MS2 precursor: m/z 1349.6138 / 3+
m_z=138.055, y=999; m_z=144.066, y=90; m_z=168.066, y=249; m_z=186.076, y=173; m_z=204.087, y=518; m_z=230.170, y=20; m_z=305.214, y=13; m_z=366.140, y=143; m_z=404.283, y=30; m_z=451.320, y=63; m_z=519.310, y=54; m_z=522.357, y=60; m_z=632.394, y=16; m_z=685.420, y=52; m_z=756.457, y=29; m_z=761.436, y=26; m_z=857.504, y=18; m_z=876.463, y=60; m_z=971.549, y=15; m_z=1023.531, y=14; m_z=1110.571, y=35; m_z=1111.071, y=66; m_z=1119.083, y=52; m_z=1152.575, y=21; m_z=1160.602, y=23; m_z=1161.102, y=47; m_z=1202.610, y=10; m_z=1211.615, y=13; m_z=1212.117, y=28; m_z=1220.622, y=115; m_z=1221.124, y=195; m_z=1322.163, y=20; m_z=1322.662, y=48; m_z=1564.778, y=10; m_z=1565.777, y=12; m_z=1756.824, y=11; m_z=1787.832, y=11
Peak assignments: HexNAc fragment (138.055), HexNAc fragment (144.066), HexNAc-2H2O (168.066), HexNAc-H2O (186.076), HexNAc (204.087), tag ion (305.214), HexHexNAc (366.140), b1 (404.283), y1 (451.320), b2 (519.310), y2 (522.357), b3 (632.394), y3 (685.420), y4 (756.457), b4 (761.436), y5 (857.504), b5 (876.463), y6 (971.549), b6 (1023.531), Y0 2+ (1119.083), b7 (1152.575), Y1 2+ (1220.622), Y1 2+ 13C (1221.124), Y2 2+ (1322.163), Y2 2+ 13C (1322.662)
Possible identities: {"[TMTpro]-VDLEDFENNTAYAK[TMTpro], glycosylated (about 1810 Da of glycan, composition uncertain)": "fairly confident"}
Observed mass: 4045.820 Da

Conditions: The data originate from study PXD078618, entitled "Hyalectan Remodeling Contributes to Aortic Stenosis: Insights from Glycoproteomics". The analysed material came from Homo sapiens. Sample details: material: aortic valve leaflet; extract: guanidine HCl extract, glycopeptide enriched (HILIC-Z); multiplexed groups: control valve, noncalcified and calcified regions of diseased valve, pooled reference. Proteins were proteolysed with trypsin. Data were collected with HCD fragmentation on Orbitrap Ascend.